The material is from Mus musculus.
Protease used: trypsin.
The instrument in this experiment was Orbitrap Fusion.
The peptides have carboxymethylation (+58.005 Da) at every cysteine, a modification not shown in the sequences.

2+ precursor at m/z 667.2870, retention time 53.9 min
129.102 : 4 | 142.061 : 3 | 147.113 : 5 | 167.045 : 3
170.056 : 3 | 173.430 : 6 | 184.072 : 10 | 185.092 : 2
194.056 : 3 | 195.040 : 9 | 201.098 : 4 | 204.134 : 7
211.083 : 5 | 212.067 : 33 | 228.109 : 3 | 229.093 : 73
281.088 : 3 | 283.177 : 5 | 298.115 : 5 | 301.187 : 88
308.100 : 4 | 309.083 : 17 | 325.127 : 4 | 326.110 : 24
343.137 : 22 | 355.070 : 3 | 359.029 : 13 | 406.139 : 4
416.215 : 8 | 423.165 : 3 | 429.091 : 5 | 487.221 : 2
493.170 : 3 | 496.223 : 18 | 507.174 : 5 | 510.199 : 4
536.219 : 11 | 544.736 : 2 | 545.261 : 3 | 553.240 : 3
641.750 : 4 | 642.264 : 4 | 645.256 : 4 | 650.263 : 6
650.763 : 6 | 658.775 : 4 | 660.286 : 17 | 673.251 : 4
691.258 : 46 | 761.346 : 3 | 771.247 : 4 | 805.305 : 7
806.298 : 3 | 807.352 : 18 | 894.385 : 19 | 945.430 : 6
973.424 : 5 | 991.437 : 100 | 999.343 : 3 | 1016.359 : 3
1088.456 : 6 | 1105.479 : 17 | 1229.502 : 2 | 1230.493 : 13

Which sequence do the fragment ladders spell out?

The precursor ion (m/z 667.2870, charge 2+) has a neutral mass of 1332.559 Da.

y ions read from the C-terminal end; the starting point is water plus a proton (19.018):
y1 147.113: +128.095 = K
y2 204.134: +57.021 = G
y3 301.187: +97.053 = P
y4 416.215: +115.028 = D
y5 545.261: +129.046 = E
y6 660.286: +115.025 = tentatively D
y7 807.352: +147.066 = F
y8 894.385: +87.033 = S
y9 991.437: +97.052 = P
y10 1105.479: +114.042 = N
Intact peptide (MH+) less the final y ion: 228.09 = perhaps M + P, or N + N (order unknown)

For the b series, read from the N-terminus and start from a proton (1.007):
b2 229.093: +228.086 = perhaps M + P, or N + N (order unknown)
b3 343.137: +114.044 = N

Together the steps give <228.086>NPSF<115.025>EDPGK, with each open stretch written as its mass.

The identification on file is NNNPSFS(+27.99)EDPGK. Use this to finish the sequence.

The gap of 228.086 is NN, calculated 228.086.
The gap of 115.025 is S(+27.99), calculated 115.027.
The peptide's calculated mass is 1332.558 Da.

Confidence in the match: 0.90
Annotated peaks:
129.102 → y(1)-H2O
147.113 → y(1)
185.092 → int(PS)
201.098 → a(2)
204.134 → y(2)
211.083 → b(2)-H2O
212.067 → b(2)-NH3
229.093 → b(2)
283.177 → y(3)-H2O
301.187 → y(3)
325.127 → b(3)-H2O
326.110 → b(3)-NH3
343.137 → b(3)
416.215 → y(4)
423.165 → b(4)-NH3
487.221 → y(9)-H2O++
496.223 → y(9)++
507.174 → int(FS(+27.99)ED)
510.199 → b(5)-NH3
544.736 → y(10)-NH3++
545.261 → y(5)
553.240 → y(10)++
658.775 → precursor-NH3++
660.286 → y(6)
691.258 → int(PSFS(+27.99)ED)
807.352 → y(7)
894.385 → y(8)
973.424 → y(9)-H2O
991.437 → y(9)
1016.359 → b(9)-NH3
1088.456 → y(10)-NH3
1105.479 → y(10)